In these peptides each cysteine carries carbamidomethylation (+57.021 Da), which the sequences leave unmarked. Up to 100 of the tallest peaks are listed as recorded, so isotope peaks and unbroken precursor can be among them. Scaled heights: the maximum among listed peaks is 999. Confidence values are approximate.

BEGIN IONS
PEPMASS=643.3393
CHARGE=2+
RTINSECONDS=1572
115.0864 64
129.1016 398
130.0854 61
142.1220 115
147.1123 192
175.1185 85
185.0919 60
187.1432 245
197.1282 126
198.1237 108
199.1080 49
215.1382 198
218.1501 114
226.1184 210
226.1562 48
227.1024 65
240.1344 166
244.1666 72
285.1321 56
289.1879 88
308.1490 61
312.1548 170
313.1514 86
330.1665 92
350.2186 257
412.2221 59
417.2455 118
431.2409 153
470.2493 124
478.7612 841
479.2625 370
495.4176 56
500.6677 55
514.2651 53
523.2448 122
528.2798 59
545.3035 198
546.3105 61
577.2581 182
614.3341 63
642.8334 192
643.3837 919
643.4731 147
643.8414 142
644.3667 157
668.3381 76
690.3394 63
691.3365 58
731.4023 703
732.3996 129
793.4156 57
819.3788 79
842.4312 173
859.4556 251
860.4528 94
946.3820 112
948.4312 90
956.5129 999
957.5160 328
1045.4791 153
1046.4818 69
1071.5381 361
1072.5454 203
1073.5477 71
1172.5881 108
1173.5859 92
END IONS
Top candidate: ITDPQSVQQAAK
Estimated probability: 0.99
Matched intensity: 65%
Bond coverage: 10 of 11
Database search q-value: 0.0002
From protein: Retinol dehydrogenase 5 (RDH5, Q92781)
Position in protein: 83-94
Organism: Homo sapiens
Stretches of unproven order: S6-V7
Ions assigned: 147.1123 y1, 218.1501 y2, 289.1879 y3, 417.2455 y4, 545.3035 y5, 731.4023 y7, 859.4556 y8, 956.5129 y9, 478.7612 y9^2, 1071.5381 y10, 1172.5881 y11, 215.1382 b2, 330.1665 b3, 129.1016 y1-18, 130.0854 y1-17, 528.2798 y5-17, 842.4312 y8-17, 470.2493 y9-17^2, 197.1282 b2-18, 312.1548 b3-18, 187.1432 a2, 198.1237 internal PQ-28, 226.1184 internal PQ, 313.1514 internal PQS, 668.3381 internal PQSVQQ, 479.2625 y9^2 iso1, 546.3105 y5 iso1, 732.3996 y7 iso1, 860.4528 y8 iso1, 957.5160 y9 iso1, 1072.5454 y10 iso1, 1073.5477 y10 iso2, 1173.5859 y11 iso1

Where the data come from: The sample was obtained from Homo sapiens. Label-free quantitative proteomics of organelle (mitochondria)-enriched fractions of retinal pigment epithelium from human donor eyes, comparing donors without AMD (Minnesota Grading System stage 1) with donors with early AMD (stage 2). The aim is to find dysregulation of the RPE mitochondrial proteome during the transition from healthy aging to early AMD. Sample conditions: material: retinal pigment epithelium, organelle-enriched fraction; clinical group: early AMD (Minnesota Grading System stage 2). The enzyme used for digestion was trypsin. These spectra were measured on Orbitrap Fusion Lumos.